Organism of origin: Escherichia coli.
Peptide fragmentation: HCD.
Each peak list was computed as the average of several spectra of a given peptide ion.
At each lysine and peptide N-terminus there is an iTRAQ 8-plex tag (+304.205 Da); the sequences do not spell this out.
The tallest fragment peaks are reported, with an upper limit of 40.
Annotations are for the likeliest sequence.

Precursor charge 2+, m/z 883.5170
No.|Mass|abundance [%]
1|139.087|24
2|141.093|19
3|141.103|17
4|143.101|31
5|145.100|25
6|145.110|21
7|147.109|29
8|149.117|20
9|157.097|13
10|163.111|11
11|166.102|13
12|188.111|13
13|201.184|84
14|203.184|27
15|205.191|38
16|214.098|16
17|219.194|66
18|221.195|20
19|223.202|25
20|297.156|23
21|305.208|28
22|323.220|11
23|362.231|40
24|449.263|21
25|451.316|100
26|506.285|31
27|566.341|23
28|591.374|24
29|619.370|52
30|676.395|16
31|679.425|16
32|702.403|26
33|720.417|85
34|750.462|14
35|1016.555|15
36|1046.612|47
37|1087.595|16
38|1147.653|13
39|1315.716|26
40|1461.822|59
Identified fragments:
y1	451.316
y2	566.341
y3	679.425
y4	750.462
y7	1046.612
y8	1147.653
b1	362.231
b2	449.263
b3	506.285
b4	619.370
b5	720.417
b8	1016.555
b9	1087.595
b11	1315.716
b5-H2O	702.403
a4	591.374
internal PAQ	297.156
cleaved tag	305.208
Leading candidate: GSGLTPAQALDK
Reliability: very high, 99%
Lower-ranked matches: -
PTMs: only the fixed ones | Formula: C63[13C]14H132N20[15N]2O24 | Calculated monoisotopic mass: 1765.0195 Da | Backbone bonds with an ion: 9 of 11 | Protein match: AMP nucleosidase (amn, P0AE12) | Residues whose order the peaks leave open: P6-Q8